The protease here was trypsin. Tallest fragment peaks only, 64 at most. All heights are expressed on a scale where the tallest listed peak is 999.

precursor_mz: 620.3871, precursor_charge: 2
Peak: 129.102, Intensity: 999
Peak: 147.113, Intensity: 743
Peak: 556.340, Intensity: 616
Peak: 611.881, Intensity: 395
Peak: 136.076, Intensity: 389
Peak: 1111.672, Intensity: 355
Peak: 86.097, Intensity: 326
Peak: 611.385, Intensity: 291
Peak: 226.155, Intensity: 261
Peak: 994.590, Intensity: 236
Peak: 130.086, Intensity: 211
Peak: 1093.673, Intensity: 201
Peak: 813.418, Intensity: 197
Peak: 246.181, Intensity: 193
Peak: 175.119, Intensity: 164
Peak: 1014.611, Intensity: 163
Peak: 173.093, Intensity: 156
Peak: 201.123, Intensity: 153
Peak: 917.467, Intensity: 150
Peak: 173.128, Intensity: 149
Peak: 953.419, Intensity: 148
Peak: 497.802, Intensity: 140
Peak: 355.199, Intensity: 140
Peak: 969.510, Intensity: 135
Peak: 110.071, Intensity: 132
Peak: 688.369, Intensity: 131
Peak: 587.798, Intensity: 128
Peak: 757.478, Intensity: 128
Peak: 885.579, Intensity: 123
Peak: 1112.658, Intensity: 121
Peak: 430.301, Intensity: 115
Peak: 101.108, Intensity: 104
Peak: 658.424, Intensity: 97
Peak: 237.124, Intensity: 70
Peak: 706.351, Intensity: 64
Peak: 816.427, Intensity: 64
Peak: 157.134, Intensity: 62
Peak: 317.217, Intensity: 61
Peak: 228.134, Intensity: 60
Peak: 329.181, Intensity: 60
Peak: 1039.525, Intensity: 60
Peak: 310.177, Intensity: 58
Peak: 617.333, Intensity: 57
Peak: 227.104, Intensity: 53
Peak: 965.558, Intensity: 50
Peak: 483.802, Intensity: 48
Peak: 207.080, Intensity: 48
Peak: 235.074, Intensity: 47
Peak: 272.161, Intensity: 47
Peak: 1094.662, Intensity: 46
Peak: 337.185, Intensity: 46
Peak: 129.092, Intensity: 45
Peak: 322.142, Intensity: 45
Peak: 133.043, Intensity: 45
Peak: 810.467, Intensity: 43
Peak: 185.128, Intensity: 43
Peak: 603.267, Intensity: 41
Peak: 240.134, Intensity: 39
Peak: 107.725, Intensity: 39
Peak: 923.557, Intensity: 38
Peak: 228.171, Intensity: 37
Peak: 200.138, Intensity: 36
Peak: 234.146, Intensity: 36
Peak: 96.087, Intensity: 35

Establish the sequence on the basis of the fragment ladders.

For precursor m/z 620.3871 and charge 2+: neutral mass 1238.760 Da.

We read the y series from the C-terminus, starting from water plus a proton (19.018):
y1 147.113: +128.095 = K
y2 246.181: +99.068 = V
y3 317.217: +71.036 = A
y4 430.301: +113.084 = L/I
y6 658.424: +228.123 = a gap consistent with D + L/I, or E + V
y7 757.478: +99.054 = V
y8 885.579: +128.101 = K
y9 1014.611: +129.032 = E
y10 1111.672: +97.061 = P
MH+ - last y ion: 128.09 = K

b ions in order from the N-terminus, measured from a proton (1.007):
b2 226.155: +225.148 = a gap consistent with K + P
b3 355.199: +129.044 = E
b ion 810.467: +455.268 = a gap that this step does not resolve
b ion 923.557: +113.090 = L/I
b ion 994.590: +71.033 = A
b ion 1093.673: +99.083 = V
Step from the last b ion to MH+ less water: 128.08 = K

Result: KPEKV<gap 228.123>LAVK, incomplete where a mass is shown. Any L could be I.

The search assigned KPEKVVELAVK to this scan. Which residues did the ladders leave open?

The gap of 228.123 is VE, calculated 228.111.
Total: 1238.760 Da calculated, 1238.760 Da from the precursor.

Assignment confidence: 99%
Ion assignments: 86.10 is imm. L/I, 101.11 is a1, 129.10 is y1-H2O, 130.09 is y1-NH3, 147.11 is y1, 157.13 is int(LA-CO), 185.13 is int(LA), 226.16 is b2, 227.10 is int(PE), 228.17 is y2-H2O, 246.18 is y2, 317.22 is y3, 337.19 is b3-H2O, 355.20 is b3, 430.30 is y4, 497.80 is b9++, 556.34 is y10++, 611.39 is prec-H2O++, 611.88 is prec-NH3++, 658.42 is y6, 757.48 is y7, 810.47 is b7, 885.58 is y8, 923.56 is b8, 994.59 is b9, 1014.61 is y9, 1093.67 is b10, 1094.66 is y10-NH3, 1111.67 is y10